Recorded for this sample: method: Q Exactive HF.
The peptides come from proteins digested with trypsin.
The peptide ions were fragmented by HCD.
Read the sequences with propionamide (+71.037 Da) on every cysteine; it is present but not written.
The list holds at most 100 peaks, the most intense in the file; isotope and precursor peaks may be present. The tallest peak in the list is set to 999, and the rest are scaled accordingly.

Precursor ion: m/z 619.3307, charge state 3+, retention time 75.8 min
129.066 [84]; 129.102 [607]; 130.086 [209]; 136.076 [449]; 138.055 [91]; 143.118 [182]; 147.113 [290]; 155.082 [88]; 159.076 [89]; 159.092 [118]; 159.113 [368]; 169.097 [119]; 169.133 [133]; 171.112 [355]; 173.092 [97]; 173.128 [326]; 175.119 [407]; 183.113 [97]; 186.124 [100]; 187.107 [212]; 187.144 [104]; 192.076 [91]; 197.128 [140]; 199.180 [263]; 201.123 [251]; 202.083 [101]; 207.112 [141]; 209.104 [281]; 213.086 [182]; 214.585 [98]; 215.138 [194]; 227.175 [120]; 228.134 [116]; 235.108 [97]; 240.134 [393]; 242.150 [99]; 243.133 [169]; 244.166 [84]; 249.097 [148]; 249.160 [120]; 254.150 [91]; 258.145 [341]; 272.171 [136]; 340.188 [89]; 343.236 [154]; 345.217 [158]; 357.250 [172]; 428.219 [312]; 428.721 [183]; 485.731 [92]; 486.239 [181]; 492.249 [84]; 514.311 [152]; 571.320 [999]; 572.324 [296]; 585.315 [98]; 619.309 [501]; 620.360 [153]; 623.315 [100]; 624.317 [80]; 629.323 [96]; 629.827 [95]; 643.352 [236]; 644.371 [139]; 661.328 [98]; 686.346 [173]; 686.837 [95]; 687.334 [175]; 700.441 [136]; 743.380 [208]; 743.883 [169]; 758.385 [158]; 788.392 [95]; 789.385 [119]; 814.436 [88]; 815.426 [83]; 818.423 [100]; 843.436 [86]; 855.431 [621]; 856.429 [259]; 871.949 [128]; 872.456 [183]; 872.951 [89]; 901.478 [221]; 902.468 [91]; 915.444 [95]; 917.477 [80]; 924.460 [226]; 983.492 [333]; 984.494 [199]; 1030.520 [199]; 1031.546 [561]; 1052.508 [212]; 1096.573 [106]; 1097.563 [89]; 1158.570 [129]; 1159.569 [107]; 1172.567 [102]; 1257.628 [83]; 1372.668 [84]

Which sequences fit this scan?
  IGSLLDVQESKDPEGLR (very strong)

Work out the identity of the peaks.
a2 143.118 | b2 171.112 | y1 175.119 | b3-H2O 240.134 | b3 258.145 | y5 571.320 | y5 M+1 572.324 | y11(2+) 629.323 | y11(2+) M+1 629.827 | y6 686.346 | y12(2+) 686.837 | y13(2+) 743.380 | y13(2+) M+1 743.883 | y7 814.436 | y15(2+) 843.436 | y16(2+) 871.949 | y16(2+) M+1 872.456 | y16(2+) M+2 872.951 | y8 901.478 | y9 1030.520 | y10 1158.570 | y10 M+1 1159.569 | y11 1257.628 | y12 1372.668

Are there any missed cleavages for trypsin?
After K11; 1 in total.

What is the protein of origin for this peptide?
Mago nashi (PANT1444_LOCUS4193, A0A7S0E6J8, Phaeocystis antarctica), residues 125 to 141.

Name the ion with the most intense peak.
The peak at m/z 571.320 is the ion y5, which here means the last 5 residues (PEGLR), charge 1+.